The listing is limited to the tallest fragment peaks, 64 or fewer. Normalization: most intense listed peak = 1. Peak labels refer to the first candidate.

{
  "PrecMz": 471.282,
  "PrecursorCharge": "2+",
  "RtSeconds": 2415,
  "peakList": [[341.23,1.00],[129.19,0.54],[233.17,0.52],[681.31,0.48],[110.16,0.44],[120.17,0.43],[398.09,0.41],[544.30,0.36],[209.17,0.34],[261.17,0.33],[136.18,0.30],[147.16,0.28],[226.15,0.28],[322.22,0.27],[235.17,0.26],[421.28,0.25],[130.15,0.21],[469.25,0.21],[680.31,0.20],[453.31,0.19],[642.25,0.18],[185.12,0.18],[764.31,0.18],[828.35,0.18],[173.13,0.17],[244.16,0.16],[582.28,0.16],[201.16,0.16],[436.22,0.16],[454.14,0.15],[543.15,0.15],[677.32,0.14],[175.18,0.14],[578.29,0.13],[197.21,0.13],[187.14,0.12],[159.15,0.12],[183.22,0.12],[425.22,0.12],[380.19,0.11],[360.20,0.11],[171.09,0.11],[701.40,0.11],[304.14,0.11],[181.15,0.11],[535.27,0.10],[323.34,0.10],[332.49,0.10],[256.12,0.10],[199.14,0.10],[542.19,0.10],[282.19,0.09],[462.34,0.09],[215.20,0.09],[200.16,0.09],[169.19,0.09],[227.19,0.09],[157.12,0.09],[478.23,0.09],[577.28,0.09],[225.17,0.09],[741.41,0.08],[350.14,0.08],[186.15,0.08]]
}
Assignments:
147.16 y1 +K
360.20 y3 +VN
544.30 y5 +AL
681.31 y6 +H
398.09 b3 +FIH
469.25 b4 +A
582.28 b5 +L
129.19 y1-H2O
380.19 b3-H2O
233.17 a2
261.17 y2 or b2
341.23 y6++ or b6++
462.34 p-H2O++
110.16 immonium H
Sequence: FIHALVNK
Confidence: 0.98
Modified residues: none
Explained intensity: 40%
From protein: Uncharacterized protein (SPN3US_0224, G5DEW7)
Organism: Salmonella phage
Observed mass: 940.549 Da
Order not shown by the fragments: F1-I2, V6-N7

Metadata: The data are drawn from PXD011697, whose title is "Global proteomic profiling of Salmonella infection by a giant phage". Source species: Salmonella phage SPN3US. The proteins underwent trypsin digestion. Note that the instrument was Orbitrap Fusion Lumos. Fragments were measured at unit resolution, so match them within 0.5 m/z.